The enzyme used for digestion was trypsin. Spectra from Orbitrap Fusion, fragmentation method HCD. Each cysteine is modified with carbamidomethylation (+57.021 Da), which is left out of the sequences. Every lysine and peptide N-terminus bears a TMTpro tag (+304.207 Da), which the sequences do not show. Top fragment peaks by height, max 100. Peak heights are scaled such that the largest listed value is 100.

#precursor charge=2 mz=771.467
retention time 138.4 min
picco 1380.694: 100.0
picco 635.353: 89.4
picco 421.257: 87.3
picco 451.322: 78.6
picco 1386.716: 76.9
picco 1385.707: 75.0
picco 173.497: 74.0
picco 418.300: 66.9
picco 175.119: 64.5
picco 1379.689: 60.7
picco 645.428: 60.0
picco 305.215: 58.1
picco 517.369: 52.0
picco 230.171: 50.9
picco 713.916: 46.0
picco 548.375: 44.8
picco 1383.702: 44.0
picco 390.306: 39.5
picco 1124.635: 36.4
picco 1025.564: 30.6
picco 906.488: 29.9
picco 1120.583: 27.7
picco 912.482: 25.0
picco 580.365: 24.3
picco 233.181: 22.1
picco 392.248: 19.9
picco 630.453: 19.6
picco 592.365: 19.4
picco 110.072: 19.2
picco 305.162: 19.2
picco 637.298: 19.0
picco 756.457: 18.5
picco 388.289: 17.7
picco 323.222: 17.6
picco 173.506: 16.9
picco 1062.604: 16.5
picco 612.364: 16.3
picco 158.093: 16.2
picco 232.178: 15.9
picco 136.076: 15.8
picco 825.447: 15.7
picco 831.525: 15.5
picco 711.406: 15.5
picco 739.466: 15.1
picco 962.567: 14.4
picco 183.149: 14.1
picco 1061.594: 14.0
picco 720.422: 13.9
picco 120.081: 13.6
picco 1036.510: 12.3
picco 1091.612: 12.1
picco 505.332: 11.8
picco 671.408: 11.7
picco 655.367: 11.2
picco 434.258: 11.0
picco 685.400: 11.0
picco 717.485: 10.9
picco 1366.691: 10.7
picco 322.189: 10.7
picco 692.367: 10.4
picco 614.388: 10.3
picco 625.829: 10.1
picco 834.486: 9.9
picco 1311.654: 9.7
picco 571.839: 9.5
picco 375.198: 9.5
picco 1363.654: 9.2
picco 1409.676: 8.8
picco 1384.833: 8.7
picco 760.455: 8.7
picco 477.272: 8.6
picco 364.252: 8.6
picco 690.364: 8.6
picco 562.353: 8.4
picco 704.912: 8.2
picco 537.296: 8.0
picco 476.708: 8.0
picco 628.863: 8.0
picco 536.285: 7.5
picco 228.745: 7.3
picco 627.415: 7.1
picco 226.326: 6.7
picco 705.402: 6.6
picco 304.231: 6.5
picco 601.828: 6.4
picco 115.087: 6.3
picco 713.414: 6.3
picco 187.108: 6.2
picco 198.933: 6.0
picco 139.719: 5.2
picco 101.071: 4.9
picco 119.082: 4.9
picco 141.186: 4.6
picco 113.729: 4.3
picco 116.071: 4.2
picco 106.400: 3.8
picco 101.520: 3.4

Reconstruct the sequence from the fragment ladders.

Neutral precursor mass: 1540.919 Da, from m/z 771.467 at charge 2+.

y series, reading in from the C-terminus, initial value water plus a proton (19.018):
y1 451.322: +432.304 = K(+304.21)
y2 580.365: +129.043 = E
y3 711.406: +131.041 = M
y4 825.447: +114.041 = N
y5 912.482: +87.035 = S
y6 1025.564: +113.082 = L/I
y7 1124.635: +99.071 = V
From the final y ion to the full peptide (MH+): 417.29 = L/I with the terminal +304.21

b series, read from the N-terminus, starting from a proton (1.007):
b1 418.300: +417.293 = L/I with the terminal +304.21
b2 517.369: +99.069 = V
b3 630.453: +113.084 = L/I
b4 717.485: +87.032 = S
b5 831.525: +114.040 = N
b6 962.567: +131.042 = M
b7 1091.612: +129.045 = E
Last b ion to MH+ minus water: 432.30 = K(+304.21)

The matched peptide reads IVLSNMEK and has a calculated mass of 1540.914 Da. The steps do not tell L from I, so the letters chosen there are not shown by the ladders.

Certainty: firm, 99%
Marked peaks: [(305.215, "whole tag"), (390.306, "a1"), (418.300, "b1"), (451.322, "y1"), (517.369, "b2"), (562.353, "y2-18"), (580.365, "y2"), (630.453, "b3"), (711.406, "y3"), (717.485, "b4"), (825.447, "y4"), (831.525, "b5"), (912.482, "y5"), (962.567, "b6"), (1025.564, "y6"), (1091.612, "b7"), (1124.635, "y7")]